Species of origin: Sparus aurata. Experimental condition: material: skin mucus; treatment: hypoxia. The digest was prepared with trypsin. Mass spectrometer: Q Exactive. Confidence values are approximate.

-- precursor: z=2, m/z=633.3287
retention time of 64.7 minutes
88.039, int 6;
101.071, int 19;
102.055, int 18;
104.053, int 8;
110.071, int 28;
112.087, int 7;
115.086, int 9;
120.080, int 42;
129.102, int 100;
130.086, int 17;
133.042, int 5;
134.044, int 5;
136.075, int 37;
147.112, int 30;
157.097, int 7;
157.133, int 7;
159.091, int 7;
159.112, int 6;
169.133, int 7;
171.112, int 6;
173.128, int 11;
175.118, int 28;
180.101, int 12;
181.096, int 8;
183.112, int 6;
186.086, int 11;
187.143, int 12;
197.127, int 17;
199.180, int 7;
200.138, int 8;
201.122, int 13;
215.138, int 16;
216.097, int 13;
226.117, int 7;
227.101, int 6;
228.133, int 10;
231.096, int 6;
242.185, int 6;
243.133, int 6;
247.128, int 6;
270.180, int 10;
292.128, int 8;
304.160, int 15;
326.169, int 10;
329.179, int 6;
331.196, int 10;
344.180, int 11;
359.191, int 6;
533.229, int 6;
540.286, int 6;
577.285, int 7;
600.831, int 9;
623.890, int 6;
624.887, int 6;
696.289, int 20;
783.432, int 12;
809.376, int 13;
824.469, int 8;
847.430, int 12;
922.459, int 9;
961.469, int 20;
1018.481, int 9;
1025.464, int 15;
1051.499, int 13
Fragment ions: 175.118 (y1); 304.160 (y2); 533.229 (y4); 696.289 (y5); 809.376 (y6); 922.459 (y7); 1051.499 (y8); 215.138 (b2); 344.180 (b3); 197.127 (b2-H2O); 326.169 (b3-H2O); 187.143 (a2); 88.039 (Imm-D); 102.055 (Imm-E); 112.087 (Imm-R-NH3); 136.075 (Imm-Y)
Shortlist: {"ITELLYNDER": "90%"}
PTMs: none
Molecular formula: C55H88N14O20
Calculated monoisotopic mass: 1264.6299 Da
Backbone bonds with an ion: 7 of 9
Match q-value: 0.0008
Protein: Leucine rich pentatricopeptide repeat containing (LRPPRC, A0A671YBL8)
Taxon: Sparus aurata
Order taken from the database: I1-T2, N7-D8